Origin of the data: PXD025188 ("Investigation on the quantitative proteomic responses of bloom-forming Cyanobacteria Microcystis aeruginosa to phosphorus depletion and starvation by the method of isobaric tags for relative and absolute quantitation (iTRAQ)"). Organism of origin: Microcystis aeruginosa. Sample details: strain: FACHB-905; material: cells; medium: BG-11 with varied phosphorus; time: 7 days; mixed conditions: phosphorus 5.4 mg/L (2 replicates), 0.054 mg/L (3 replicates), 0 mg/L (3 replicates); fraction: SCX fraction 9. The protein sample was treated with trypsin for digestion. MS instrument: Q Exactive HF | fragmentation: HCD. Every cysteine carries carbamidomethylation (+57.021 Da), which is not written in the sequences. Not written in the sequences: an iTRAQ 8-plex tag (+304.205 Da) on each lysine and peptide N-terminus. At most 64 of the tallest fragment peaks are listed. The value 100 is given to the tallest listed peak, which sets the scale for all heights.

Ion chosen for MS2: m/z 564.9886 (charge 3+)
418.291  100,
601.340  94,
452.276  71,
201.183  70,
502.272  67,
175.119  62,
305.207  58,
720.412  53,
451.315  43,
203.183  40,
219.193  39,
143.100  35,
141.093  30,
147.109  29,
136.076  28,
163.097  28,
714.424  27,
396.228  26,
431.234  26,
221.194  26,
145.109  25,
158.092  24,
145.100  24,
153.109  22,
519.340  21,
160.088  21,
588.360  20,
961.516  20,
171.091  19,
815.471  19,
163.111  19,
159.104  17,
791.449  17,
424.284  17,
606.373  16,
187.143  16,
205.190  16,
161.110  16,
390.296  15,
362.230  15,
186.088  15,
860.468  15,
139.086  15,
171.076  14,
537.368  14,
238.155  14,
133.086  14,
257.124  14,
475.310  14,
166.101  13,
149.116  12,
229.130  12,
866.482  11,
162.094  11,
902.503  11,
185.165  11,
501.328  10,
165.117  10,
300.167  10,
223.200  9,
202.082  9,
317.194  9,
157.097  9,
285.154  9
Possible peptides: {"ITSNASTIVANAAR": "99%"}
PTMs: only the fixed ones; Molecular formula: C64[13C]7H125N22[15N]O24; Calculated monoisotopic mass: 1691.9473 Da; Mass error: -2.0 ppm; Share of listed intensity explained: 43%; Protein: Phycocyanin beta subunit (cpcB1, B0JHB5); Position in protein: 44-57; Taxon: Microcystis aeruginosa; Observed mass: 1691.944 Da; Order not shown by the fragments: none
Labelled peaks:
418.291  100 [b1],
601.340  94 [y6],
452.276  71 [?],
201.183  70 [?],
502.272  67 [y5],
175.119  62 [y1],
305.207  58 [?],
720.412  53 [b4],
451.315  43 [?],
203.183  40 [?],
219.193  39 [?],
143.100  35 [?],
141.093  30 [?],
147.109  29 [?],
136.076  28 [?],
163.097  28 [?],
714.424  27 [y7],
396.228  26 [?],
431.234  26 [y4],
221.194  26 [?],
145.109  25 [?],
158.092  24 [y1-NH3],
145.100  24 [?],
153.109  22 [?],
519.340  21 [b2],
160.088  21 [?],
588.360  20 [b3-H2O],
961.516  20 [b7-H2O],
171.091  19 [?],
815.471  19 [y8],
163.111  19 [?],
159.104  17 [?],
791.449  17 [b5],
424.284  17 [?],
606.373  16 [b3],
187.143  16 [?],
205.190  16 [?],
161.110  16 [?],
390.296  15 [a1],
362.230  15 [?],
186.088  15 [int NA],
860.468  15 [b6-H2O],
139.086  15 [?],
171.076  14 [?],
537.368  14 [?],
238.155  14 [?],
133.086  14 [?],
257.124  14 [int ANA],
475.310  14 [?],
166.101  13 [?],
149.116  12 [?],
229.130  12 [y2-NH3],
866.482  11 [?],
162.094  11 [?],
902.503  11 [y9],
185.165  11 [?],
501.328  10 [b2-H2O],
165.117  10 [?],
300.167  10 [y3-NH3],
223.200  9 [?],
202.082  9 [int SN],
317.194  9 [y3],
157.097  9 [?],
285.154  9 [int VAN]